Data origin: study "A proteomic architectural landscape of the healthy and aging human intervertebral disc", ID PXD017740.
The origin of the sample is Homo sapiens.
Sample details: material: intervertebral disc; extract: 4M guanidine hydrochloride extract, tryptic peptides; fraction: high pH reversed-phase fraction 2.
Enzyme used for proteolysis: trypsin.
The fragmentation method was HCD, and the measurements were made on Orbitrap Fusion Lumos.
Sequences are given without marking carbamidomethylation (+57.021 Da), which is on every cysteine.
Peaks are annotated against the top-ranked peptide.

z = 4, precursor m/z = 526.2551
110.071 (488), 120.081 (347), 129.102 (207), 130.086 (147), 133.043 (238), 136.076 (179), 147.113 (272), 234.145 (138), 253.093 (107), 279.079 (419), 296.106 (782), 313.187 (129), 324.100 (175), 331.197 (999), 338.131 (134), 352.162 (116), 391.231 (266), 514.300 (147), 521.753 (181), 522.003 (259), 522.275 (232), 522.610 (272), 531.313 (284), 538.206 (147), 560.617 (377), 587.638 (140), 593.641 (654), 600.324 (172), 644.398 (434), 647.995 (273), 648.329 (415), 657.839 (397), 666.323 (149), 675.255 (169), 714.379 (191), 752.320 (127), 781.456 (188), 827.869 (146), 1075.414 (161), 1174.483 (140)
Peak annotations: y(3) at 331.197, a(2) at 296.106, y(16)^3 at 593.641, imm(H) at 110.071, y(6) at 644.398, y(17)^3 13C at 648.329, y(12)^2 at 657.839, y(15)^3 at 560.617, imm(F) at 120.081, y(5) at 531.313, y(17)^3 at 647.995, y(1) at 147.113, y(14)^3 13C at 522.610, y(7)^2 at 391.231, precursor-NH3^4 at 522.003, a(1) at 133.043, y(14)^3 at 522.275, y(1)-H2O at 129.102, y(13)^2 at 714.379, y(7) at 781.456, precursor-H2O^4 at 521.753, imm(Y) at 136.076, b(2) at 324.100, y(11)^2 at 600.324, b(5) at 675.255, b(9) at 1075.414, y(9)^2 at 514.300, y(1)-NH3 at 130.086, b(14)-H2O^2 at 827.869, b(10) at 1174.483, y(2) at 234.145, b(5)^2 at 338.131, y(3)-H2O at 313.187, internal VDH at 352.162, internal DH at 253.093
Best hit: CYVDHLDGDVFHLTVPSK
How sure: confident, 99%
Formula: C94H140N24O29S | Monoisotopic mass: 2100.9939 Da | Mass error: -1.2 ppm | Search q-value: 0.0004 | Protein match: Versican core protein (VCAN, P13611) | Species: Homo sapiens | Observed mass: 2100.991 Da | Peptide ends: one end was not made by the enzyme | Order not shown by the fragments: G8-D9, T14-V15